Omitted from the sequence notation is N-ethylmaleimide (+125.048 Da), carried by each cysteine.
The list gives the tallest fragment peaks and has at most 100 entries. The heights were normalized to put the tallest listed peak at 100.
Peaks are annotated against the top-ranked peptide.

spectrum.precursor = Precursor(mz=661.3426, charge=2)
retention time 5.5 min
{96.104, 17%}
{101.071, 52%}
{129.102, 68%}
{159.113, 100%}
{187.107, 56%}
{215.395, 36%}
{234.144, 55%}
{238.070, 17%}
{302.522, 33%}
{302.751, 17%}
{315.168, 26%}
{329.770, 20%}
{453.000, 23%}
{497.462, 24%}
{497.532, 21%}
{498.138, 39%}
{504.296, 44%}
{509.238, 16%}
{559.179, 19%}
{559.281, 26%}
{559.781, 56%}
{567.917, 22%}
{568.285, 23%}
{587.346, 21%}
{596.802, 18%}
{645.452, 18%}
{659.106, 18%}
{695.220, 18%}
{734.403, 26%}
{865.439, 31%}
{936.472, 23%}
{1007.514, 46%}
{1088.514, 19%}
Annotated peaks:
mz,ion
101.071,imm. Q
129.102,y1-H2O
159.113,a2
187.107,b2
234.144,y2
315.168,b3
559.281,y10-H2O^2
559.781,y10-NH3^2
568.285,y10^2
587.346,y5-H2O
734.403,y6
865.439,y7
936.472,y8
1007.514,y9
Match: SVQAAMEKKDSK
Confidence in the match: 99%
Mods: none | Formula: C54H96N16O20S | Calculated monoisotopic mass: 1320.6708 Da | Error: -0.1 ppm | Backbone bonds with an ion: 6 of 11 | From protein: Delta(3,5)-Delta(2,4)-dienoyl-CoA isomerase, mitochondrial (Ech1, Q62651)

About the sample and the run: The biological material was derived from Rattus norvegicus. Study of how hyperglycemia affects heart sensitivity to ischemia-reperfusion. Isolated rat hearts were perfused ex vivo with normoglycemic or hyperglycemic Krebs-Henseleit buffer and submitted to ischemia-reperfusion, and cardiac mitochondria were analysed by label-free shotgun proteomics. Experimental condition: material: cardiac mitochondria; treatment: ex vivo ischemia-reperfusion; medium: hyperglycemic Krebs-Henseleit buffer. The peptides come from proteins digested with trypsin. Spectra were acquired on Q Exactive HF.